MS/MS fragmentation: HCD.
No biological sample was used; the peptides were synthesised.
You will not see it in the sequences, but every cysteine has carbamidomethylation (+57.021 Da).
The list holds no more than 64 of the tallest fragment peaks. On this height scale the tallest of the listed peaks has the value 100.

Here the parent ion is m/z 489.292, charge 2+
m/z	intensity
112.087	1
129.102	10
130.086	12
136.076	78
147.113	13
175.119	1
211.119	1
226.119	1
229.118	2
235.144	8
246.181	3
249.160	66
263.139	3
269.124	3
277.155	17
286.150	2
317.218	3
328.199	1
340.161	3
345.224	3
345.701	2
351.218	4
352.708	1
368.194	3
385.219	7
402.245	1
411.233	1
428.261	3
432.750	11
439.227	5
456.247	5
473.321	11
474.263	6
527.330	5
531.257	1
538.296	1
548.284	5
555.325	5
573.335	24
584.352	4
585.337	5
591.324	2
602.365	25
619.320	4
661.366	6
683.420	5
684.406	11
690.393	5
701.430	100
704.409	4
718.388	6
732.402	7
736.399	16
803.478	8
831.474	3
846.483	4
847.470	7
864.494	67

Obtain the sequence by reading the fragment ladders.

With m/z 489.292 and charge 2+, the precursor has a neutral mass of 976.569 Da.

y ladder (C-terminus first), start = water + proton (19.018):
y1 147.113: +128.095 = K
y2 246.181: +99.068 = V
y3 317.218: +71.037 = A
y4 473.321: +156.103 = R
y5 602.365: +129.044 = E
y6 701.430: +99.065 = V
y7 864.494: +163.064 = Y
From the last y ion up to MH+: 113.08 = L/I

Take a proton (1.007) as the start and read the b series from the N-terminus:
b2 277.155: +276.148 = maybe L/I + Y; order not shown
b ion 661.366: +384.211 = a gap, not read here
b ion 732.402: +71.036 = A
b ion 831.474: +99.072 = V
Taking water and the last b ion from MH+ leaves 128.09 = K

IYVERAVK matches; calculated mass 976.571 Da. The ladders do not distinguish L from I.

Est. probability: 99%
Interpreted peaks: 112.087 (imm R-17); 129.102 (y1-18); 130.086 (y1-17); 136.076 (imm Y); 147.113 (y1); 229.118 (internal VE); 235.144 (internal YV-28); 246.181 (y2); 249.160 (a2); 263.139 (internal YV); 277.155 (b2); 286.150 (internal ER); 317.218 (y3); 351.218 (y6^2); 385.219 (internal VER); 432.750 (y7^2); 473.321 (y4); 548.284 (internal YVER); 584.352 (y5-18); 585.337 (y5-17); 602.365 (y5); 661.366 (b5); 683.420 (y6-18); 684.406 (y6-17); 701.430 (y6); 704.409 (a6); 732.402 (b6); 803.478 (a7); 831.474 (b7); 846.483 (y7-18); 847.470 (y7-17); 864.494 (y7)